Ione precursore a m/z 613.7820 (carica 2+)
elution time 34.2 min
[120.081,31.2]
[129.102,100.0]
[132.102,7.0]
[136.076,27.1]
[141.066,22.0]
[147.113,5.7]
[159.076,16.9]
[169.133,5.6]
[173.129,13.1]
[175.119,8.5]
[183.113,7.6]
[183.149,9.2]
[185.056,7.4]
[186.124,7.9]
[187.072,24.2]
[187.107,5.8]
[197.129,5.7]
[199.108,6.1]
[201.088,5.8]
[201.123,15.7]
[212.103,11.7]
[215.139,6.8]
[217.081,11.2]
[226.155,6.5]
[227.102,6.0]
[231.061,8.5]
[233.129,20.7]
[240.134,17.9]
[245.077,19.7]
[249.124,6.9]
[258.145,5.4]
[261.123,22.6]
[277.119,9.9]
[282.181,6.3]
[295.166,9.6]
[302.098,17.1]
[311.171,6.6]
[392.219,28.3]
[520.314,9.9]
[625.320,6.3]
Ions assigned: imm. F at 120.081 | y1 at 132.102 | imm. Y at 136.076 | a2 at 159.076 | b2 at 187.072 | y2 at 295.166 | b3 at 302.098 | y3 at 392.219 | y4 at 520.314
Top candidate: ADDEFEKPYL
Confidence in the match: near certain
Mods: none | Intensity explained: 30% | Bond coverage: 6 of 9 | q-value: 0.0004 | Precursor neutral mass: 1225.549 Da | Residues whose order the peaks leave open: A1-D2, E4-E6

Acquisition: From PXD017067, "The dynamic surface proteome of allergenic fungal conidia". The sample: organism: Alternaria alternata; material: resting conidia. The digest was prepared with trypsin. Instrument for these spectra: Q Exactive.